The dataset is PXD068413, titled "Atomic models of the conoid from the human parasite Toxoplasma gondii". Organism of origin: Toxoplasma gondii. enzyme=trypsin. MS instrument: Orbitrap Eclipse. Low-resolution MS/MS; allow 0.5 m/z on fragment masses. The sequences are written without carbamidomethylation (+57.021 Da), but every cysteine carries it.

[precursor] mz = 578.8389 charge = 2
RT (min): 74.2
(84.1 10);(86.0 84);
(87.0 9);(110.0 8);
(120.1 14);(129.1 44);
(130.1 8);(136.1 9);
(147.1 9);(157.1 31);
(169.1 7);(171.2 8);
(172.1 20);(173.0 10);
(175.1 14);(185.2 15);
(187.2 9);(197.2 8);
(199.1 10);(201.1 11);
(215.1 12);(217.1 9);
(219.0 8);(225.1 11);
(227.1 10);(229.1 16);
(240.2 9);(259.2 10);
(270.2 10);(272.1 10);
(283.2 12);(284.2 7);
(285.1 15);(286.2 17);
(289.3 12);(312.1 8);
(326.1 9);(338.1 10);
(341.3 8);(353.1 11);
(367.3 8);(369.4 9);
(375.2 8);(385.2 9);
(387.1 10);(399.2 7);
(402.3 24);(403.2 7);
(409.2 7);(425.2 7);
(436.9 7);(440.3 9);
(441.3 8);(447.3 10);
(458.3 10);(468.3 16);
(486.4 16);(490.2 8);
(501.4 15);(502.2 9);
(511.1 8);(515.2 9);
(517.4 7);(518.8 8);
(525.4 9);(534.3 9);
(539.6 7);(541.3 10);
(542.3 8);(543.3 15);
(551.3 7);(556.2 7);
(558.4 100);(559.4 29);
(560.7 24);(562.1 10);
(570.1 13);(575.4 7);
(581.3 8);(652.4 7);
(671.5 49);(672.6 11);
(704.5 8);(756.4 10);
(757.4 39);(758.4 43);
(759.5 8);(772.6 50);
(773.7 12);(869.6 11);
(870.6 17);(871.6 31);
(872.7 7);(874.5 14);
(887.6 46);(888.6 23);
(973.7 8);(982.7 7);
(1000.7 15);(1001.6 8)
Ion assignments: 175.1 [y1 +R], 289.3 [y2 +N], 402.3 [y3 +L], 501.4 [y4 +V], 558.4 [y5 +G], 671.5 [y6 +I], 772.6 [y7 +T], 887.6 [y8 +D], 1000.7 [y9 +L], 157.1 [b2 +GV], 270.2 [b3 +L], 385.2 [b4 +D], 486.4 [b5 +T], 367.3 [b4-H2O], 468.3 [b5-H2O], 581.3 [b6-H2O], 129.1 [a2], 570.1 [parent-H2O²⁺], 86.0 [immonium L/I], 403.2 [y3+i], 559.4 [y5+i], 672.6 [y6+i], 773.7 [y7+i], 888.6 [y8+i], 1001.6 [y9+i]
Putative peptide: GVLDTIGVLNR, probability 0.99
Mods: none; Formula: C50H89N15O16; Intensity explained: 44%; Cleavages seen: 9 of 10; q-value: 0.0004; Protein: Small ribosomal subunit protein uS12c (rps12, Q9TMN0); Precursor neutral mass: 1155.663 Da